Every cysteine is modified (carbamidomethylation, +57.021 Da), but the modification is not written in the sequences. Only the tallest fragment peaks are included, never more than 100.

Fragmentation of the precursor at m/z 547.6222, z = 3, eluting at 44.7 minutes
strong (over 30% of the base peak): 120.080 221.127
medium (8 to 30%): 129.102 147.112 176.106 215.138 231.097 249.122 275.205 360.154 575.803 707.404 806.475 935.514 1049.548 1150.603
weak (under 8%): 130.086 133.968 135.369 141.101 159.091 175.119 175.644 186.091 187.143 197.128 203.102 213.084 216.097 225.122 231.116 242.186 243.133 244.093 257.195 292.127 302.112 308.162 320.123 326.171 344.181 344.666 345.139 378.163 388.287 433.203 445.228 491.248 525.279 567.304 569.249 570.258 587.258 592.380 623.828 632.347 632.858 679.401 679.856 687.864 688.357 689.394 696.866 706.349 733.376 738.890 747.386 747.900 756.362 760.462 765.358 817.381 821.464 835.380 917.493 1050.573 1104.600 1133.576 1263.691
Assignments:
  120.080 immonium F
  129.102 y1-H2O
  130.086 y1-NH3
  147.112 y1
  187.143 int(IT-CO)
  197.128 int(IT-H2O)
  203.102 int(TE-CO)
  213.084 int(TE-H2O)
  215.138 int(IT)
  216.097 int(TN)
  221.127 a2
  225.122 int(EI-H2O)
  231.097 int(TE)
  231.116 b2-H2O
  242.186 int(IK)
  243.133 int(EI)
  244.093 int(NE)
  249.122 b2
  257.195 y2-H2O
  275.205 y2
  302.112 int(S(fo)GF-H2O)
  320.123 int(S(fo)GF)
  326.171 int(TEI-H2O)
  344.181 int(TEI)
  345.139 int(TNE)
  360.154 b3-H2O
  378.163 b3
  388.287 y3
  433.203 int(S(fo)GFI)
  445.228 int(TEIT)
  491.248 b4
  525.279 y9++
  567.304 y10-NH3++
  575.803 y10++
  592.380 y5
  623.828 y11-NH3++
  632.347 y11++
  687.864 y12-H2O++
  688.357 y12-NH3++
  689.394 y6-H2O
  696.866 y12++
  706.349 b6
  707.404 y6
  738.890 y13-NH3++
  747.386 y13++
  806.475 y7
  817.381 b7-H2O
  835.380 b7
  917.493 y8-H2O
  935.514 y8
  1049.548 y9
  1133.576 y10-NH3
  1150.603 y10
  1263.691 y11
Ranking:
- FTEITNEVS(fo)GFIKK 0.90
Calculated monoisotopic mass: 1639.8457 Da; Mass error: -0.6 ppm; Intensity explained: 84%; Bonds covered: 12 of 13; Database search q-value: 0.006; Organism: Caenorhabditis elegans

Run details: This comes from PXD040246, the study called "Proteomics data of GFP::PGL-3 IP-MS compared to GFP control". The biological source of the sample is Caenorhabditis elegans. The sample: material: embryos; treatment: heat stress (26 °C); extract: GFP-Trap immunoprecipitation. Protease used: trypsin. Recorded with HCD fragmentation (instrument: Orbitrap Exploris 480).